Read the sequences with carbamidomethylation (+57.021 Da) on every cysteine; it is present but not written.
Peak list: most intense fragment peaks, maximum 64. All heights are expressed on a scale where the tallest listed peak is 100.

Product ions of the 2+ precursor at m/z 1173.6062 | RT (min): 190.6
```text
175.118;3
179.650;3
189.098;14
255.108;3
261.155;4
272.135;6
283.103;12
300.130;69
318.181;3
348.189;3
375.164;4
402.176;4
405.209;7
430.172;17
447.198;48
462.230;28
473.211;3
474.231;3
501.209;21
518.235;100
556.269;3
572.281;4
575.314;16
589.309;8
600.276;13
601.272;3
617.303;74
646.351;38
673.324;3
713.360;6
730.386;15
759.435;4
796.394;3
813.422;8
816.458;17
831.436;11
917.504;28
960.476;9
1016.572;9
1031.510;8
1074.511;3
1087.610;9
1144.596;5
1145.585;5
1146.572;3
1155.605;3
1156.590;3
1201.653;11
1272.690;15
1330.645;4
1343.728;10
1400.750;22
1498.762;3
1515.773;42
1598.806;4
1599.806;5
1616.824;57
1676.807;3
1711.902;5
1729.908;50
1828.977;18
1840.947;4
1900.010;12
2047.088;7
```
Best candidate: (+27.99)-NQFAVLTNGTANAVTGIALGGSNK (0.80); alternatively NQFAVLT(+27.99)NGTANAVTGIALGGSNK (0.05)
The fragments leave the site open.
Neutral mass: 2345.198 Da
Peak assignments under the best match:
- 261.16: y2
- 318.18: int. FAV
- 348.19: y3
- 405.21: y4
- 462.23: y5
- 575.31: y6
- 646.35: y7
- 759.44: y8
- 816.46: y9
- 917.50: y10
- 1016.57: y11
- 1074.51: b10
- 1087.61: y12
- 1201.65: y13
- 1272.69: y14
- 1330.65: b13

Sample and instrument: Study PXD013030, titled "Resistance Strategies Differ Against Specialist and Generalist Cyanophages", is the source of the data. Sample conditions: organism: Synechococcus; treatment: cyanophage infection. Digest: trypsin. The peptide ions were fragmented by HCD; the mass spectrometer was Q Exactive.